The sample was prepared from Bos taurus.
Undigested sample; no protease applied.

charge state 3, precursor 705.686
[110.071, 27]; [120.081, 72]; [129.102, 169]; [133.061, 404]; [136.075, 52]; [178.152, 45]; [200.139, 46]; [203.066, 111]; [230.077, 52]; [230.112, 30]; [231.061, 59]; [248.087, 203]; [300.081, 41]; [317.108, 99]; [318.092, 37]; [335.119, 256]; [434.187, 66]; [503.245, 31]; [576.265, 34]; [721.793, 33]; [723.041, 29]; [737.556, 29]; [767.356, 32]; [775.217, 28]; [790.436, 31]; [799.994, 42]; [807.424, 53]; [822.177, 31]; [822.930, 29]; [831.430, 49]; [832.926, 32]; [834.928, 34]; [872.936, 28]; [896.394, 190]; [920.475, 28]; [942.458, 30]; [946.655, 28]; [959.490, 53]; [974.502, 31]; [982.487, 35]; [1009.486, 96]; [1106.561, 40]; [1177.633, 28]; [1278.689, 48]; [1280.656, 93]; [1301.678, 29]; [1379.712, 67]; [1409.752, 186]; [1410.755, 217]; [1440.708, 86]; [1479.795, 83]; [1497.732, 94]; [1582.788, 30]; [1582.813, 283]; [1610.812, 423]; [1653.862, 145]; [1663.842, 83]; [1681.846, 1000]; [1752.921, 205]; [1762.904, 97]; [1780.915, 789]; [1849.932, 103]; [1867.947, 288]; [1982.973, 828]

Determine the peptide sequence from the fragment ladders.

Converting the precursor at m/z 705.686 (3+) to neutral mass gives 2114.036 Da.

y ladder, starting at 19.018 for water plus a proton, read from the C-terminus:
y1 133.061: +114.043 = N
y2 248.087: +115.026 = D
y3 335.119: +87.032 = S
y4 434.187: +99.068 = V
y? 831.430: +397.243 = residues not identified by this step
y? 959.490: +128.060 = Q
y? 1106.561: +147.071 = F
End of the y ladder to MH+: 1008.48 = residues not identified by this step

b ions read from the N-terminal end; the starting point is a proton (1.007):
b2 203.066: +202.059 = tentatively A + M, or C + V, or D + S, order unknown
b? 503.245: +300.179 = residues not identified by this step
b? 767.356: +264.111 = tentatively T + Y, order unknown
b? 896.394: +129.038 = E
b? 1009.486: +113.092 = L/I
b? 1440.708: +431.222 = residues not identified by this step
b? 1497.732: +57.024 = G
b? 1610.812: +113.080 = L/I
b? 1681.846: +71.034 = A
b? 1780.915: +99.069 = V
b? 1867.947: +87.032 = S
b? 1982.973: +115.026 = D
MH+ less water exceeds the last b ion by 114.06, corresponding to N

b 1440.708 plus y 831.430 differs from the neutral mass plus two protons by 156.09 = R

These singly charged ions give only part of the sequence: <202.059><300.179><264.111>ELFQRGLAVSDN. Mass does not tell L from I, so L stands for either.

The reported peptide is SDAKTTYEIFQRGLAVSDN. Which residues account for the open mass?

Gap 202.059 -> SD (202.059)
Gap 300.179 -> AKT (300.180)
Gap 264.111 -> TY (264.111)
Its calculated mass is 2114.028 Da, and the precursor gives 2114.036.

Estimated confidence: very high
Fragment assignments: 133.061 [y1]; 248.087 [y2]; 335.119 [y3]; 434.187 [y4]; 831.430 [y8]; 959.490 [y9]; 1106.561 [y10]; 203.066 [b2]; 503.245 [b5]; 767.356 [b7]; 896.394 [b8]; 1009.486 [b9]; 1440.708 [b12]; 1497.732 [b13]; 1610.812 [b14]; 1681.846 [b15]; 1780.915 [b16]; 1867.947 [b17]; 1982.973 [b18]; 230.077 [y2-18]; 231.061 [y2-17]; 317.108 [y3-18]; 318.092 [y3-17]; 942.458 [y9-17]; 1663.842 [b15-18]; 1762.904 [b16-18]; 1849.932 [b17-18]; 1582.813 [a14]; 1653.862 [a15]; 1752.921 [a16]; 200.139 [AK internal]; 120.081 [F immonium]; 136.075 [Y immonium]